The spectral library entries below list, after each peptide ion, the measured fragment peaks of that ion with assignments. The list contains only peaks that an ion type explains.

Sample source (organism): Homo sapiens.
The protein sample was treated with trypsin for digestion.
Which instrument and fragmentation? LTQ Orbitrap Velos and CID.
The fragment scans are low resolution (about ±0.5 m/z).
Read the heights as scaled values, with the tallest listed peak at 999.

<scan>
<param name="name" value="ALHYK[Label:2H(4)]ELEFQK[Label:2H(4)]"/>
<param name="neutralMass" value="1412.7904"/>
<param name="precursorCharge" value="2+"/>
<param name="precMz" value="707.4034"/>
<m_z>304.3 322.2 426.1 615.2 617.4 668.2 669.3 672.2 859.5 929.5 930.5 988.6 1092.5 1093.5</m_z>
<ab>178 325 147 999 186 343 181 714 184 591 298 217 487 422</ab>
<assignment>"b3-H2O+" "b3+" "y3+" "y9++" "b5+" "y5+" "y5+ 13C" "y10++" "b7+" "y7+" "y7+ 13C" "b8+" "y8+" "y8+ 13C"</assignment>
</scan>
How sure: 99%

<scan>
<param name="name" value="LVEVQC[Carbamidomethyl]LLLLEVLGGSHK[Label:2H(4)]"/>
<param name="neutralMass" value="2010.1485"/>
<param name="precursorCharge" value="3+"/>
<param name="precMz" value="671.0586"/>
<m_z>342.2 489.3 524.3 602.4 603.4 642.1 701.4 721.8 777.2 785.8 830.5 831.4 835.7 891.2 900.2 943.6 944.5 1056.6 1057.6 1169.7</m_z>
<ab>23 42 23 29 13 41 22 80 104 121 30 16 312 95 999 30 12 21 15 12</ab>
<assignment>"b3+" "y5+" "y14+++" "y6+" "y6+ 13C" "y12++" "y7+" "y13++" "y14-H2O++" "y14++" "y8+" "y8+ 13C" "y15++" "y16-H2O++" "y16++" "y9+" "y9+ 13C" "y10+" "y10+ 13C" "y11+"</assignment>
</scan>
How sure: 99%

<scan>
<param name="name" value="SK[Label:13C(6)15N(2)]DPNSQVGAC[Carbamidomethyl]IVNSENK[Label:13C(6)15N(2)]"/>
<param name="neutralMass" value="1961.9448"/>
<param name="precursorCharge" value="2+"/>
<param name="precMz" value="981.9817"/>
<m_z>485.2 550.3 599.3 698.3 748.4 749.3 811.6 812.9 846.4 847.4 864.5 921.5 938.5 954.5 1042.3 1043.4 1082.5 1099.5 1100.4 1135.5 1152.6 1198.5 1199.4 1309.6 1326.6 1364.5 1413.7 1478.6 1479.5 1624.7 1625.7 1722.7</m_z>
<ab>179 85 99 295 143 58 213 222 59 120 149 198 150 144 253 151 101 999 548 82 62 562 98 108 175 89 127 87 54 209 132 75</ab>
<assignment>"y4+" "b5+" "y5+" "y6+" "b7-NH3+" "b7-NH3+ 13C" "y7+" "y15++" "b8-H2O+" "b8-NH3+" "b8+" "b9+" "y17++" "y8-NH3+" "y9+" "y9+ 13C" "y10-NH3+" "y10+" "y10+ 13C" "b11-NH3+" "b11+" "y11+" "y11+ 13C" "y12-NH3+" "y12+" "b13+" "y13+" "b14+" "b14+ 13C" "y15+" "y15+ 13C" "y16-NH3+"</assignment>
</scan>
How sure: 99%

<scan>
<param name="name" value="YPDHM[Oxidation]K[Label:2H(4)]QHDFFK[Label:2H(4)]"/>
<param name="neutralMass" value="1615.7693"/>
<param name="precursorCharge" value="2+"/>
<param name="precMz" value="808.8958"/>
<m_z>376.2 445.3 446.3 513.3 560.4 621.5 660.4 697.4 825.6 957.5 958.5 1040.6 1104.7 1172.6 1173.5 1241.6 1242.5 1319.6</m_z>
<ab>130 372 116 162 206 999 273 296 108 226 166 106 146 229 152 190 144 105</ab>
<assignment>"b3+" "y3+" "y3+ 13C" "b4+" "y4+" "y9++" "b5+" "y5+" "y6+" "y7+" "y7+ 13C" "b8-NH3+" "y8+" "b9+" "b9+ 13C" "y9+" "y9+ 13C" "b10+"</assignment>
</scan>
How sure: 99%